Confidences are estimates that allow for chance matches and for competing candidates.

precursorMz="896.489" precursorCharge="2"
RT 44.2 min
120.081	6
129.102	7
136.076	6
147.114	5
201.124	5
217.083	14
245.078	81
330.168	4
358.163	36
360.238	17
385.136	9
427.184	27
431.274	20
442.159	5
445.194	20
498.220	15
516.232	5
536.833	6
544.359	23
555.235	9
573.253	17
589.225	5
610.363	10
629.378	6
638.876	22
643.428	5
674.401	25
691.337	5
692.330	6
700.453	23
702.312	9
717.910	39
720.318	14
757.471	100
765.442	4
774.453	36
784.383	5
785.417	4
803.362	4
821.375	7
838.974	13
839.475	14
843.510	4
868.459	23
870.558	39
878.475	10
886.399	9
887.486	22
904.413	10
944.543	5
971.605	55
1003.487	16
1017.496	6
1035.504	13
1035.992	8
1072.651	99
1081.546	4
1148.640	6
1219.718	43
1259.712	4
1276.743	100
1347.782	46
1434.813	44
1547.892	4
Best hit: DELSAGFTTIGGVLAGRK
P(correct): 99%
Modifications: none
Molecular formula: C78H130N22O26
Explained intensity: 87%
Backbone bonds with an ion: 16 of 17
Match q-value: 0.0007
Protein match: Ferredoxin oxidoreductase (GFC01_08280, A0A6N7IS17)
Protein positions: 63-80
Precursor neutral mass: 1790.963 Da
Cleavage: one end was not made by the enzyme
Order taken from the database: G16-R17
Fragment annotation:
120.081	6 <immonium F>
129.102	7 <y1-H2O>
136.076	6 <unassigned>
147.114	5 <y1>
201.124	5 <LS internal>
217.083	14 <a2>
245.078	81 <b2>
330.168	4 <a3>
358.163	36 <b3>
360.238	17 <y3>
385.136	9 <unassigned>
427.184	27 <b4-H2O>
431.274	20 <y4>
442.159	5 <unassigned>
445.194	20 <b4>
498.220	15 <b5-H2O>
516.232	5 <b5>
536.833	6 <y11++>
544.359	23 <y5>
555.235	9 <unassigned>
573.253	17 <b6>
589.225	5 <unassigned>
610.363	10 <y12++>
629.378	6 <unassigned>
638.876	22 <y13++>
643.428	5 <y6>
674.401	25 <unassigned>
691.337	5 <unassigned>
692.330	6 <a7>
700.453	23 <y7>
702.312	9 <b7-H2O>
717.910	39 <y15++>
720.318	14 <b7>
757.471	100 <y8>
765.442	4 <y16-H2O++>
774.453	36 <y16++>
784.383	5 <unassigned>
785.417	4 <unassigned>
803.362	4 <b8-H2O>
821.375	7 <b8>
838.974	13 <y17++>
839.475	14 <y17++ M+1>
843.510	4 <unassigned>
868.459	23 <unassigned>
870.558	39 <y9>
878.475	10 <unassigned>
886.399	9 <unassigned>
887.486	22 <precursor-H2O++>
904.413	10 <b9-H2O>
944.543	5 <unassigned>
971.605	55 <y10>
1003.487	16 <unassigned>
1017.496	6 <b10-H2O>
1035.504	13 <b10>
1035.992	8 <unassigned>
1072.651	99 <y11>
1081.546	4 <unassigned>
1148.640	6 <unassigned>
1219.718	43 <y12>
1259.712	4 <y13-NH3>
1276.743	100 <y13>
1347.782	46 <y14>
1434.813	44 <y15>
1547.892	4 <y16>

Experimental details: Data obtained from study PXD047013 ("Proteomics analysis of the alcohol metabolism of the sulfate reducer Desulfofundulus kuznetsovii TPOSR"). Organism of origin: Desulfofundulus sp. TPOSR. The sample: strain: TPOSR (DSM 110707); genome: GCF_011393055.1; material: cells; treatment: lactate (20 mM) as electron donor; time: mid-exponential phase. The peptides come from proteins digested with trypsin. Acquisition details: instrument Orbitrap Exploris 480, fragmentation HCD.